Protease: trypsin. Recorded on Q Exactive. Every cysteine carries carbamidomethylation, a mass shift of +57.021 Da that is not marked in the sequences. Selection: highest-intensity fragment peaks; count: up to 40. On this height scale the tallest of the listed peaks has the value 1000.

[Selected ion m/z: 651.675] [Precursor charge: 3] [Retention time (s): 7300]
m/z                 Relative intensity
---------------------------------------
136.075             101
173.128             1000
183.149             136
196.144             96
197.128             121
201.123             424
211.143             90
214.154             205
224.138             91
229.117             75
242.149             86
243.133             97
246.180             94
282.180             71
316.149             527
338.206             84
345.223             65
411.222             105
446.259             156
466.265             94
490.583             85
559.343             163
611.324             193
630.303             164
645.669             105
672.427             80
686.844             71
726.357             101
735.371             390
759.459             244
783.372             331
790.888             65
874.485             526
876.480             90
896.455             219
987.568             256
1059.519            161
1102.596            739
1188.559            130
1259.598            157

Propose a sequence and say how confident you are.
QLLEPLAEYLGDHEIGR
Estimated probability: 99%

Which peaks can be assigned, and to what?
y3 at 345.223, y5 at 611.324, y6 at 726.357, y7 at 783.372, y8 at 896.455, y9 at 1059.519, y10 at 1188.559, y11 at 1259.598, y11++ at 630.303, y12++ at 686.844, y13++ at 735.371, b2 at 242.149, y14-H2O++ at 790.888, b2-H2O at 224.138, b3-NH3 at 338.206, b4-H2O at 466.265, b8-H2O at 876.480, a2 at 214.154, parent-H2O+++ at 645.669, internal PLA at 282.180, internal EPLA at 411.222, Y immonium at 136.075

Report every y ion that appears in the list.
y3, y5, y6, y7, y8, y9, y10, y11, y12 and y13.